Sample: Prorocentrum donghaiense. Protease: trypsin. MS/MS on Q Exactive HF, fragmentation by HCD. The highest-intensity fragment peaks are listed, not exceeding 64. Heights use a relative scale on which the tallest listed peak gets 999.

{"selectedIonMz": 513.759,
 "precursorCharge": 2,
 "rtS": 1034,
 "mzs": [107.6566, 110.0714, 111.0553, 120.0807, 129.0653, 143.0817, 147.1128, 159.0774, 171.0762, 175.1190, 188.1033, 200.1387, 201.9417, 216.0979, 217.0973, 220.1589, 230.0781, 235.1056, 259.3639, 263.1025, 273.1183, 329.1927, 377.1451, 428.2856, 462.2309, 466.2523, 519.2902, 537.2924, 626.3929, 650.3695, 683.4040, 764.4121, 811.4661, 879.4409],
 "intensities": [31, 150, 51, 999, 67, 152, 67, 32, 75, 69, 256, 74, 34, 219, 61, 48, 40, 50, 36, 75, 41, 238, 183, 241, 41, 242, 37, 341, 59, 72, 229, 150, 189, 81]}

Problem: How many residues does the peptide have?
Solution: Peptide length = 9 residues.

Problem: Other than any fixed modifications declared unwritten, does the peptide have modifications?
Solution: No, none.

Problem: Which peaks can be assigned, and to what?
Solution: {"120.08": "immonium F", "537.29": "y5", "466.25": "y4", "329.19": "y3", "377.15": "b3", "764.41": "y7", "110.07": "immonium H", "879.44": "y8", "263.10": "b2", "650.37": "y6", "175.12": "y1", "235.11": "a2", "230.08": "int(DN)"}

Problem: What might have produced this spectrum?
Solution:
1. FDNLAHGPR	99%